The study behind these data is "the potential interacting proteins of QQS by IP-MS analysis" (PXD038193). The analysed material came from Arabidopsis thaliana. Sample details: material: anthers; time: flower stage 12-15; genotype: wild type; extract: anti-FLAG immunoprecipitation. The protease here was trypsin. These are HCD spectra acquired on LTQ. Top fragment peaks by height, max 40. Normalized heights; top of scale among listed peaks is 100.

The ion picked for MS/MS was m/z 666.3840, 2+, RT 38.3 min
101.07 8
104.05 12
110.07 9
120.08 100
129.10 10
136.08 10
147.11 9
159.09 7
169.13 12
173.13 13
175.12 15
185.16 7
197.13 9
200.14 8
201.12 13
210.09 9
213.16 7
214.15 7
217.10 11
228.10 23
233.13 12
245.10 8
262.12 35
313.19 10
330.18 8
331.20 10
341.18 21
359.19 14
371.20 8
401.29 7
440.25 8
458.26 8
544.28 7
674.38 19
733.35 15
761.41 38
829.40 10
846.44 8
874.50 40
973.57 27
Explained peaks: y1 +R (175.12), y3 +II (401.29), y6 +GTD (674.38), y7 +S (761.41), y8 +I (874.50), y9 +V (973.57), b4 (359.19), b5 +V (458.26), b3-H2O (228.10), b4-H2O (341.18), b5-H2O (440.25), a4 (331.20)
Proposed sequence: ASSIVISGTDIIR
Confidence: 99%
Modified residues: none
Precursor mass error: +5.9 ppm
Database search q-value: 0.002
Neutral mass: 1330.753 Da